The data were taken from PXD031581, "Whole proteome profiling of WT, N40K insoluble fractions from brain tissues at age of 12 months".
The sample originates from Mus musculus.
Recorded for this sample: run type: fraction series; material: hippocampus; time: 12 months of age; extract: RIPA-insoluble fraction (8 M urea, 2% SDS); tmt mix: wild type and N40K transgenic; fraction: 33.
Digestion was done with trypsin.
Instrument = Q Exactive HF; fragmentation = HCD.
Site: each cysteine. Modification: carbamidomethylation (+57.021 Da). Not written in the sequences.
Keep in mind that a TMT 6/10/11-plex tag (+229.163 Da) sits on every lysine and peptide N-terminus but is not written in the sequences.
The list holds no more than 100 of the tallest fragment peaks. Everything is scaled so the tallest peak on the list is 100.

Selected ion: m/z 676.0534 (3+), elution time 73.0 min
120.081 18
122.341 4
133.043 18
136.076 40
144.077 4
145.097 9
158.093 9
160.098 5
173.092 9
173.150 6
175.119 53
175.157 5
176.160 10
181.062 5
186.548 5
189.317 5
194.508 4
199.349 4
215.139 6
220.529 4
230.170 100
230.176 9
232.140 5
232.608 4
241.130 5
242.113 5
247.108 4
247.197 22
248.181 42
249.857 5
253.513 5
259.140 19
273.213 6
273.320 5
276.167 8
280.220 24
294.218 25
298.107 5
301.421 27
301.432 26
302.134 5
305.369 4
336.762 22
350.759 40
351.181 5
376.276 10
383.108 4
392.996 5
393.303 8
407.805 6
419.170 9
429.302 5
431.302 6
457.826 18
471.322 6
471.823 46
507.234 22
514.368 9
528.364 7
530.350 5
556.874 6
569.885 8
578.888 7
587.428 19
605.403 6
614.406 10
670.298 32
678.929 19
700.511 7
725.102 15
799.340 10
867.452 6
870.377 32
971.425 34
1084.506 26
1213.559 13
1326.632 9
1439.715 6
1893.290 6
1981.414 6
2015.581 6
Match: KLIELTAEYACTR (0.99)
Modified residues: only the fixed ones
Chemical formula: C84[13C]8H154N20[15N]2O26S
Mass error: +2.4 ppm
Cleavages seen: 11 of 12
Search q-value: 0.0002
Source protein: Complex I assembly factor ACAD9, mitochondrial (Acad9, Q8JZN5)
Species: Mus musculus
Neutral mass: 2025.138 Da
Fragment annotation: {"imm(C(cam))": 133.043, "imm(Y)": 136.076, "int(TA-28)": 145.097, "y1-17": 158.093, "int(TA)": 173.092, "y1": 175.119, "int(LT)": 215.139, "whole tag": 230.170, "y2-17": 259.140, "y2": 276.167, "b1(2+)": 294.218, "int(TAE)": 302.134, "b2(2+)": 350.759, "y3-17": 419.170, "b4(2+)": 471.823, "y4": 507.234, "b5(2+)": 528.364, "b6-18(2+)": 569.885, "b6(2+)": 578.888, "b1": 587.428, "b7-18(2+)": 605.403, "b7(2+)": 614.406, "y5": 670.298, "b8(2+)": 678.929, "b2": 700.511, "y6": 799.340, "y7": 870.377, "y8": 971.425, "y9": 1084.506, "y10": 1213.559, "y11": 1326.632, "y12": 1439.715}